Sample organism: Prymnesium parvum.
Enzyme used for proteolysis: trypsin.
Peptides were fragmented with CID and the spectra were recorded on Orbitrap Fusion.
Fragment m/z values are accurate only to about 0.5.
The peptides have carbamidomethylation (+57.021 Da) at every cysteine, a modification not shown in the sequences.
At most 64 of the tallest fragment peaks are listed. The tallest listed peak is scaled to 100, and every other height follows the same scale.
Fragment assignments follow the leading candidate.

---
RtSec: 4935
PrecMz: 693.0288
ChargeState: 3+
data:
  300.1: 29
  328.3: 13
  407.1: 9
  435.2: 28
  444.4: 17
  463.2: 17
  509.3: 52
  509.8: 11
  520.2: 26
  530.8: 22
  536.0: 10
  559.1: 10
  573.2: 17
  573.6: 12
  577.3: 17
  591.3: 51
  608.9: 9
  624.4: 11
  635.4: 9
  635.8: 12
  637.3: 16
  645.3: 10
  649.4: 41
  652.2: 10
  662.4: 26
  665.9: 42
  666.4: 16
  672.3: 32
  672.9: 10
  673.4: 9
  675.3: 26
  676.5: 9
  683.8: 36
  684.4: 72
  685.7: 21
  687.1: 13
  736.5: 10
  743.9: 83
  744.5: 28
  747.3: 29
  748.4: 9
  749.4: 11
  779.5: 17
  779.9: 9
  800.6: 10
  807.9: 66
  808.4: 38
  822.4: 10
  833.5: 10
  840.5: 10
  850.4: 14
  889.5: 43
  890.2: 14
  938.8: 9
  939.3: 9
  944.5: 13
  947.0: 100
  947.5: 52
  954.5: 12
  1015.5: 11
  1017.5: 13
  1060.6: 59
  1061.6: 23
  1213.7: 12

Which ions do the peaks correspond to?
300.1 is b3, 444.4 is y4, 463.2 is b4, 509.3 is b11++, 520.2 is b5, 530.8 is y9++, 573.2 is y5 or b6-H2O, 591.3 is b6, 608.9 is y10++, 662.4 is a7 or b14-H2O++, 665.9 is y12++, 672.3 is b7-H2O, 687.1 is precursor-H2O+++, 736.5 is y6, 743.9 is y14++, 747.3 is b8, 748.4 is b8 isotope, 779.5 is y15++, 807.9 is y16++, 850.4 is y7, 889.5 is y17++, 947.0 is y18++, 1017.5 is b11, 1060.6 is y9, 1061.6 is y9 isotope

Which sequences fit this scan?
ALDYGAVGGGRPINYEAVVR
Conf.: secure

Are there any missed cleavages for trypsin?
None were missed.

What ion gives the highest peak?
The ion y18++ accounts for m/z 947.0: the last 18 residues (DYGAVGGGRPINYEAVVR), charge 2+.

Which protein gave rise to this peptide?
ADP,ATP carrier protein (AB1Y20_013107, A0AB34IMH3), residues 267 to 286.

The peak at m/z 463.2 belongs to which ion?
m/z 463.2 is labelled b4, which refers to the first 4 residues (ALDY), charge 1+.